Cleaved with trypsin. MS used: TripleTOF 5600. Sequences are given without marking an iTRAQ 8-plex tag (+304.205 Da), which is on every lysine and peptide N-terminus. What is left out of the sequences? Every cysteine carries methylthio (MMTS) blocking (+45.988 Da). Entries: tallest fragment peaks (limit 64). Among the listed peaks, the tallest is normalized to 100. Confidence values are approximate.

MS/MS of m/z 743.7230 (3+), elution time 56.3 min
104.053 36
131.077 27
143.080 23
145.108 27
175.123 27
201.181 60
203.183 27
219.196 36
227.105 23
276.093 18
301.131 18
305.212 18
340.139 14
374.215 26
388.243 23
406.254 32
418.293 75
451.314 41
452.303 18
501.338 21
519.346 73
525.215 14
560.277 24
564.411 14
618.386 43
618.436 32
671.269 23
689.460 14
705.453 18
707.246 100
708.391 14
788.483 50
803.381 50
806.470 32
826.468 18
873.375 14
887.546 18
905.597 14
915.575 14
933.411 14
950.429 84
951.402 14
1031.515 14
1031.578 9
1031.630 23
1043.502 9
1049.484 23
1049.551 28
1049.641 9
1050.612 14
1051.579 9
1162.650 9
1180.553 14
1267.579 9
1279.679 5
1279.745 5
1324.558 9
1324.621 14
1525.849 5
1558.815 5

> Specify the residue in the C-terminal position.
R = arginine.

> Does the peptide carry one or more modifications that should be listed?
No, nothing to report.

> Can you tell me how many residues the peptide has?
A total of 18 residues.

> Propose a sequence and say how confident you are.
TLVSTVGSMVFNEGEAQR (confidence 99%)

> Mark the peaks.
ion	m/z
M immonium	104.05
intact tag	305.21
y3	374.22
b1	406.25
b2-H2O	501.34
b2	519.35
y5	560.28
b4	705.45
b5-H2O	788.48
b6-H2O	887.55
y8-NH3	933.41
y8	950.43
y9	1049.48
b9-H2O	1162.65
y10	1180.55
y11	1267.58
b10	1279.75
y12	1324.62

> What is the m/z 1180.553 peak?
The identity of the m/z 1180.553 peak is y10: the last 10 residues (MVFNEGEAQR), charge 1+.

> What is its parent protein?
Ribosome-binding protein 1 (RRBP1, Q9P2E9), residues 652 to 669.

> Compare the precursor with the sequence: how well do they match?
A theoretical m/z of 743.7211 puts the error at +2.6 ppm.